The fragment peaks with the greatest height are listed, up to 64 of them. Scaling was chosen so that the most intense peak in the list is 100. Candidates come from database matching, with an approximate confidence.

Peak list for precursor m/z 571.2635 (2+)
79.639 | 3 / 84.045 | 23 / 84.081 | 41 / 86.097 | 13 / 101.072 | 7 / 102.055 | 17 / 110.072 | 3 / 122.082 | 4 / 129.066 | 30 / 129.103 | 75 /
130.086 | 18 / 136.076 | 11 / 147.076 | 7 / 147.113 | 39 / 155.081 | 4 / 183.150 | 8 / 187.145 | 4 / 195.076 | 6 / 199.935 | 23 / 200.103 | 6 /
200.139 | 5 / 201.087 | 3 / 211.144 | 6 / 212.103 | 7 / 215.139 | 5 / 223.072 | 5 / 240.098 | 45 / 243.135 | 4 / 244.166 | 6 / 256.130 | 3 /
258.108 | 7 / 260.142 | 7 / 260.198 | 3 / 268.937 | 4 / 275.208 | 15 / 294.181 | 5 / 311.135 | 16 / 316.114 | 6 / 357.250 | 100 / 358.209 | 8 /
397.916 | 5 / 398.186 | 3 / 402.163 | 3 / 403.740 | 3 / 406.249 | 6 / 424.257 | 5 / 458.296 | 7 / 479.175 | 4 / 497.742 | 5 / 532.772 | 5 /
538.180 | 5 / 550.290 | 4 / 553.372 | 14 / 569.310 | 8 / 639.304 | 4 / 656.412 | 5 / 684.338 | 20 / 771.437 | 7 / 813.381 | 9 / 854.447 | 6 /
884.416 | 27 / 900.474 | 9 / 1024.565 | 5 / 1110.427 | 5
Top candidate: EQAEDYMKK
Match confidence: high, 99%
Modifications: none | Chemical formula: C48H76N12O18S | Theoretical neutral mass: 1140.5121 Da | Mass error: +0.3 ppm | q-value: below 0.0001 | Order taken from the database: E1-Q2
Marked peaks: y1 (147.113), y2 (275.208), y3 (406.249), y4 (569.310), y5 (684.338), y6 (813.381), y7 (884.416), b2 (258.108), y1-H2O (129.103), y1-NH3 (130.086), y6-H2O(2+) (398.186), y8-H2O(2+) (497.742), b2-H2O (240.098), b3-H2O (311.135), a1 (102.055), AED internal (316.114), AEDY internal (479.175), E-H2O immonium (84.045), K-NH3 immonium (84.081), Q immonium (101.072), Y immonium (136.076)

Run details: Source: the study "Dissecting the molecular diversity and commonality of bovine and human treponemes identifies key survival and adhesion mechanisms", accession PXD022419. The protease here was trypsin. The instrument was Q Exactive.